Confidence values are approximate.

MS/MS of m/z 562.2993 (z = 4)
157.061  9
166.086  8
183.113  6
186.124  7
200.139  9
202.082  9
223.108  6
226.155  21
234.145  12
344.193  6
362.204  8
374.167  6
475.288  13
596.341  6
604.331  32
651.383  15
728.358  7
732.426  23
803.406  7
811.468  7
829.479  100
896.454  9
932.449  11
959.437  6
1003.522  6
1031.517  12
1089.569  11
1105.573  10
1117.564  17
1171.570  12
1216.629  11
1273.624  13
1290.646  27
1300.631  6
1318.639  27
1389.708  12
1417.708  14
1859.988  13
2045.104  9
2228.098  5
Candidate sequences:
1) SNGKEVDRIDGFVPKEIQSK [very high]
Mods: none | Formula: C97H160N28O33 | Calculated mass: 2245.1703 Da | Mass error: -1.0 ppm | Matched intensity: 67% | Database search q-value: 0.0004 | Taxon: Caenorhabditis elegans | Order taken from the database: S1-N2, G3-K4, E5-G11, S19-K20
Fragment ions: 186.124: int. GK, 202.082: b2+, 226.155: int. PK, 234.145: y2+, 344.193: y3-H2O+, 362.204: y3+, 475.288: y4+, 596.341: int. PKEIQ, 604.331: y5+, 732.426: y6+, 811.468: y7-H2O+, 829.479: y7+, 1171.570: b11+, 1290.646: a12+, 1300.631: b12-H2O+, 1318.639: b12+, 1389.708: a13+, 1417.708: b13+, 1859.988: y16+, 2045.104: y18+

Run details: The sample originates from Caenorhabditis elegans. Sample conditions: strain: syp-4::ha(ie29); gfp::cosa-1(meIs8); genotype: HA-tagged SYP-4, GFP-tagged COSA-1; material: meiotic nuclei from germline; time: young adult (48 hours after L1); medium: peptone-enriched nematode growth medium with E. coli OP50; treatment: bait: anti-HA antibody (SYP-4::HA); extract: anti-HA immunoprecipitation, in-gel digestion. Proteolysis was carried out with chymotrypsin.